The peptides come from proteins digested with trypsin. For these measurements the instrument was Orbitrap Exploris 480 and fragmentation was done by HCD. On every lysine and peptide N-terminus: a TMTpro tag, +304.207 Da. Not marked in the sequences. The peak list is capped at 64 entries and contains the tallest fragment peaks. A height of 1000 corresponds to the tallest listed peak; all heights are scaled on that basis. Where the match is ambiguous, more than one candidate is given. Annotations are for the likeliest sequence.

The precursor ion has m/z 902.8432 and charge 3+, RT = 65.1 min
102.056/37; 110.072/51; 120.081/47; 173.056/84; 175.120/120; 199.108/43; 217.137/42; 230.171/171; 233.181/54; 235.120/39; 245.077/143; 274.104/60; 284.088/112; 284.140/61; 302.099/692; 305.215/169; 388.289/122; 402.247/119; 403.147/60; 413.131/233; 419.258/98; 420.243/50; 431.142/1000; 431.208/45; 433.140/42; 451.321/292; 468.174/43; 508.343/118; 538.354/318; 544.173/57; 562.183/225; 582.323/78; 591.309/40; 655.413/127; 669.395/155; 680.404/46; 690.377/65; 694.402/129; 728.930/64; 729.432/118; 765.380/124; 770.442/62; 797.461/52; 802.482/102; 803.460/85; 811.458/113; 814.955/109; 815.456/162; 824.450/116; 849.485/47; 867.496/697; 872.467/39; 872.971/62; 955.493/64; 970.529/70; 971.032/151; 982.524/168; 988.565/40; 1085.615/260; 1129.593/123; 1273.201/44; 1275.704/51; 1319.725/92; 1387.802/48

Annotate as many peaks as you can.
- y1, 451.321
- y2, 508.343
- y3, 655.413
- y4, 802.482
- y5, 988.565
- y6, 1085.615
- y8, 1319.725
- b1, 419.258
- b2, 582.323
- b4, 824.450
- b5, 955.493
- b6, 1387.802
- b6++, 694.402
- b8++, 811.458
- int PWF, 431.208
- imm E, 102.056
- imm H, 110.072
- imm F, 120.081
- tag ion, 305.215

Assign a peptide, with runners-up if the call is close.
NYIEMKPHPWFFGK (0.99)

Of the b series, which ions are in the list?
b1, b2, b4, b5, b6 and b8.

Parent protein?
Growth factor receptor-bound protein 2 (Grb2, Q60631), residues 51 to 64.

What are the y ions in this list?
y1, y2, y3, y4, y5, y6 and y8.

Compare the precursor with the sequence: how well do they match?
That is an error of +3.8 ppm, since the calculated m/z is 902.8397.